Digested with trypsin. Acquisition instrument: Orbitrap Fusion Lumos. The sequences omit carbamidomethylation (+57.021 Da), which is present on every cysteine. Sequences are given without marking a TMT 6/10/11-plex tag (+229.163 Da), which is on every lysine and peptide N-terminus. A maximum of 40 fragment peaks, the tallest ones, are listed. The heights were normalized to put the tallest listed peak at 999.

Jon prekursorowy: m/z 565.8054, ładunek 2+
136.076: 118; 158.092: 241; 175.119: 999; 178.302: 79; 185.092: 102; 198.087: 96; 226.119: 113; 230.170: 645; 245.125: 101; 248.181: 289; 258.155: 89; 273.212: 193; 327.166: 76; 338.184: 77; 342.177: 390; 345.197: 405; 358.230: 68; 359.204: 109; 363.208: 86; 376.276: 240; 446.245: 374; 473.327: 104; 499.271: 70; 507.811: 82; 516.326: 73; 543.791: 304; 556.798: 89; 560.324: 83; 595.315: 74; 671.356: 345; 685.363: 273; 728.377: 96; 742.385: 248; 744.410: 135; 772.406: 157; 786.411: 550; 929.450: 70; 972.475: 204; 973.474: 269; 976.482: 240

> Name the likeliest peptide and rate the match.
DTPQTPSR (almost certain, 99%)

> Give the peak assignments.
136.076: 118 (none); 158.092: 241 (y1-NH3); 175.119: 999 (y1); 178.302: 79 (none); 185.092: 102 (internal PS); 198.087: 96 (none); 226.119: 113 (internal PQ); 230.170: 645 (cleaved tag); 245.125: 101 (y2-NH3); 248.181: 289 (none); 258.155: 89 (none); 273.212: 193 (none); 327.166: 76 (internal TPQ); 338.184: 77 (none); 342.177: 390 (y3-NH3); 345.197: 405 (b1); 358.230: 68 (none); 359.204: 109 (y3); 363.208: 86 (none); 376.276: 240 (none); 446.245: 374 (b2); 473.327: 104 (none); 499.271: 70 (none); 507.811: 82 (none); 516.326: 73 (none); 543.791: 304 (none); 556.798: 89 (p-H2O 2+); 560.324: 83 (none); 595.315: 74 (none); 671.356: 345 (b4); 685.363: 273 (y6); 728.377: 96 (none); 742.385: 248 (none); 744.410: 135 (a5); 772.406: 157 (b5); 786.411: 550 (y7); 929.450: 70 (none); 972.475: 204 (none); 973.474: 269 (none); 976.482: 240 (none)

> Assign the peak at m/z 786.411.
m/z 786.411 = y7; the last 7 residues (TPQTPSR), charge 1+.

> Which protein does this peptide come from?
Serine/arginine repetitive matrix protein 2 (Srrm2, Q8BTI8), residues 1424 to 1431.

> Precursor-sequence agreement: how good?
We calculate m/z 565.8038, so the error is +2.8 ppm.